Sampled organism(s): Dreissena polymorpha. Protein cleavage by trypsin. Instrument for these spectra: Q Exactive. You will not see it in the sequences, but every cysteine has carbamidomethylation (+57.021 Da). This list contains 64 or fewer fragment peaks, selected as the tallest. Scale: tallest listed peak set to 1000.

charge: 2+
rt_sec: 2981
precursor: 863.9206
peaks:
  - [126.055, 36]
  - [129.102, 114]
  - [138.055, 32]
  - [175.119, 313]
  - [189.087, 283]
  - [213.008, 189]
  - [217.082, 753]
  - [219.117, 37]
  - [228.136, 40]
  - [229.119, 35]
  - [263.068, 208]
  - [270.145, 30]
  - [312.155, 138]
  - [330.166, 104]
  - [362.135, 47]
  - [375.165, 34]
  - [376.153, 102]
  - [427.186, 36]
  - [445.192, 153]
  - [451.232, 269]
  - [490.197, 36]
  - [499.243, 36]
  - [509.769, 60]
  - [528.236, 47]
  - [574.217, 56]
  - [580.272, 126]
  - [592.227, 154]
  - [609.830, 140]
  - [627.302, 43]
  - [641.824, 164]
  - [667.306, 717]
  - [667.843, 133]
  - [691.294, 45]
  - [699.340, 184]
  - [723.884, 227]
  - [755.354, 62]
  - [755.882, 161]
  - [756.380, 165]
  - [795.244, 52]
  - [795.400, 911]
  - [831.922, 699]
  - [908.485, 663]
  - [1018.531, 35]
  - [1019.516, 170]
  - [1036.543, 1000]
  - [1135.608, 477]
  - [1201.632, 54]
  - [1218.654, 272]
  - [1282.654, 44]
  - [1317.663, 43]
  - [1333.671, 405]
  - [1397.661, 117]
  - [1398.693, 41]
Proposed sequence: SEIDM[Oxidation]VQIKSEFER
Match probability: 0.99
Modifications: oxidation on M5 | Calculated mass: 1725.8244 Da | Precursor mass error: +1.3 ppm | Matched intensity: 92% | Bond coverage: 11 of 13 | Protein match: Annexin (DPMN_098065, A0A9D4R6A9) | Position in protein: 286-299 | Species: Dreissena polymorpha | Observed mass: 1725.827 Da | Residues whose order the peaks leave open: S1-E2, F12-E13
Ions assigned:
| m/z | ion |
|---|---|
| 175.119 | y1 |
| 189.087 | a2 |
| 217.082 | b2 |
| 228.136 | int. VQ |
| 229.119 | int. ID |
| 263.068 | int. DM[Oxidation] |
| 312.155 | b3-H2O |
| 330.166 | b3 |
| 362.135 | int. DM[Oxidation]V |
| 376.153 | int. IDM[Oxidation] |
| 427.186 | b4-H2O |
| 445.192 | b4 |
| 451.232 | y3 |
| 490.197 | int. DM[Oxidation]VQ |
| 509.769 | y8-H2O 2+ |
| 574.217 | b5-H2O |
| 580.272 | y4 |
| 592.227 | b5 |
| 609.830 | y10-CH4SO 2+ |
| 627.302 | b6-CH4SO |
| 641.824 | y10 2+ |
| 667.306 | y5 |
| 691.294 | b6 |
| 699.340 | y11 2+ |
| 723.884 | y12-CH4SO 2+ |
| 755.354 | b7-CH4SO |
| 755.882 | y12 2+ |
| 756.380 | y12 2+ isotope |
| 795.400 | y6 |
| 831.922 | p-CH4SO 2+ |
| 908.485 | y7 |
| 1018.531 | y8-H2O |
| 1019.516 | y8-NH3 |
| 1036.543 | y8 |
| 1135.608 | y9 |
| 1218.654 | y10-CH4SO |
| 1282.654 | y10 |
| 1333.671 | y11-CH4SO |
| 1397.661 | y11 |